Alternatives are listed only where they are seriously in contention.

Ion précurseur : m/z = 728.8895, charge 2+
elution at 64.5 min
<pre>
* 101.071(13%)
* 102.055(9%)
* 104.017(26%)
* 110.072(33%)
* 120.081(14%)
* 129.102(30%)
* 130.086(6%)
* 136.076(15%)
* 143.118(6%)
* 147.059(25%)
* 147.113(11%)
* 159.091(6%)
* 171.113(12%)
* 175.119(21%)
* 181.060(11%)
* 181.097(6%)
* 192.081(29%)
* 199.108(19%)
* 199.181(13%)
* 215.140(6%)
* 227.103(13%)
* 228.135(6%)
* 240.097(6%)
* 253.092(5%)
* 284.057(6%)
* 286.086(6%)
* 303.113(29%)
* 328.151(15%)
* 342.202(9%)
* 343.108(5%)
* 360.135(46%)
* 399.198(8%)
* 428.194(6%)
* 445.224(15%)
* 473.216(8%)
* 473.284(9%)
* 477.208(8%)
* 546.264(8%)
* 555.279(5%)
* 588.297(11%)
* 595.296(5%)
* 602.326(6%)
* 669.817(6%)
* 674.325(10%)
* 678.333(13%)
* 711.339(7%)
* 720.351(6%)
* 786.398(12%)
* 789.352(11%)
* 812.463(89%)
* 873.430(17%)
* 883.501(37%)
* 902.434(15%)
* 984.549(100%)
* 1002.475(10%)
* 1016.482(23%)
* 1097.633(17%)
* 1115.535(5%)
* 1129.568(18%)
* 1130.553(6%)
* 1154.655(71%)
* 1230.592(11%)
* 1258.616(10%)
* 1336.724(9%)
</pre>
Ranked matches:
  C[+71.0371]QGITAPIEAQVR (0.65)
Observed mass: 1455.764 Da
Marked peaks: y(9) at 984.55, y(7) at 812.46, y(11) at 1154.66, b(3) at 360.14, y(8) at 883.50, b(2) at 303.11, a(1) at 147.06, y(1) at 175.12, y(10) at 1097.63, a(4) at 445.22, immonium Q at 101.07, int GI at 171.11, y(4) at 473.28, immonium E at 102.06, b(4) at 473.22, int IT at 215.14, b(2)-NH3 at 286.09, y(5) at 602.33, int GI-CO at 143.12, int QV at 228.14, b(3)-NH3 at 343.11

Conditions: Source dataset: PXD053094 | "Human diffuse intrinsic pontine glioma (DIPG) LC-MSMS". Biological source: Homo sapiens. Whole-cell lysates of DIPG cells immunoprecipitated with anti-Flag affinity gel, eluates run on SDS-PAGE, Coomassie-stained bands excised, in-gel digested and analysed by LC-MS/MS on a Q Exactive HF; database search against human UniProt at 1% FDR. Proteins were cut into peptides with trypsin. MS2 spectra: HCD, acquired on Q Exactive HF.